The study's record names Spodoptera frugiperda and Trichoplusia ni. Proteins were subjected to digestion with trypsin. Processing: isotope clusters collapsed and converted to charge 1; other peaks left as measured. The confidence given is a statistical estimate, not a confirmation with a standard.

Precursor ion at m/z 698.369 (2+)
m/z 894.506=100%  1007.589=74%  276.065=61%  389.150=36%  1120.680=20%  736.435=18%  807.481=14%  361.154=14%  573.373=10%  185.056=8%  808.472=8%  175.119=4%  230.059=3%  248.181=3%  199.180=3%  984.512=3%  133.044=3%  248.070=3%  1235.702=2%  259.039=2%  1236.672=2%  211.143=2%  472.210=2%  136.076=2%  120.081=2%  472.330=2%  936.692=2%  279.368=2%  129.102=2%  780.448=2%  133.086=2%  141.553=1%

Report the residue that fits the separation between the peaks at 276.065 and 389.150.
Measured gap 113.085 versus residue mass 113.084: a match to leucine or isoleucine (L/I).

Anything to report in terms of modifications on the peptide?
Yes, the peptide has carbamidomethylation on C1.

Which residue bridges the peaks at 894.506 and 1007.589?
It works out to 113.083, which fits leucine or isoleucine (L/I) (residue mass 113.084).

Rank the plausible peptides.
1. C[Carbamidomethyl]DILSAYTALLR | 99%

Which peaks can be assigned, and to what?
175.119 = y1, 472.330 = y4, 573.373 = y5, 736.435 = y6, 807.481 = y7, 894.506 = y8, 1007.589 = y9, 1120.680 = y10, 1235.702 = y11, 276.065 = b2, 389.150 = b3, 133.044 = a1, 248.070 = a2, 361.154 = a3, 136.076 = imm Y

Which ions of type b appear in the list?
b2 and b3.

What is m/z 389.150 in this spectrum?
The signal at m/z 389.150 is annotated b3: the first 3 residues (CDI), charge 1+.

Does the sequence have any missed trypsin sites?
None present.